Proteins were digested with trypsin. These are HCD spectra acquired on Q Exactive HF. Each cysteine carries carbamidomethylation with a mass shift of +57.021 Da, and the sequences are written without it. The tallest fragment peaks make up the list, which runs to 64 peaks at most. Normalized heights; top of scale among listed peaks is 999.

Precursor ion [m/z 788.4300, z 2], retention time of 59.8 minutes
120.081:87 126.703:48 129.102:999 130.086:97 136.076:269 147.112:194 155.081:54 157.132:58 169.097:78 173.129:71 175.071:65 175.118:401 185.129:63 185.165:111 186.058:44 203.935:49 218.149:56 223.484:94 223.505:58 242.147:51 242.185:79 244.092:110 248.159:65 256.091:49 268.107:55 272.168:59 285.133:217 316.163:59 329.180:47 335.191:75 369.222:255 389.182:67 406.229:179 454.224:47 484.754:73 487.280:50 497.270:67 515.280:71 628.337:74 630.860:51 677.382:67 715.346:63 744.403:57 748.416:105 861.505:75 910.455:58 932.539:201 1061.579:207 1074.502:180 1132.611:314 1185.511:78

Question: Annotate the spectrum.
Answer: 147.112 y1 +K; 248.159 y2 +T; 335.191 y3 +S; 406.229 y4 +A; 677.382 y7 +SAI; 748.416 y8 +A; 861.505 y9 +L; 932.539 y10 +A; 1061.579 y11 +E; 1132.611 y12 +A; 630.860 y13^2 +K; 515.280 b5; 129.102 y1-18; 130.086 y1-17; 497.270 b5-18; 484.754 b10-18^2; 175.071 a2; 329.180 int KAE

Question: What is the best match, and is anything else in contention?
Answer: SDLKAEALASAIASTK
Match confidence: secure, 99%

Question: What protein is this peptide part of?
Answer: Armadillo repeat-containing protein 1 (Armc1, Q9D7A8), residues 189 to 204.

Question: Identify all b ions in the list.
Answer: b5.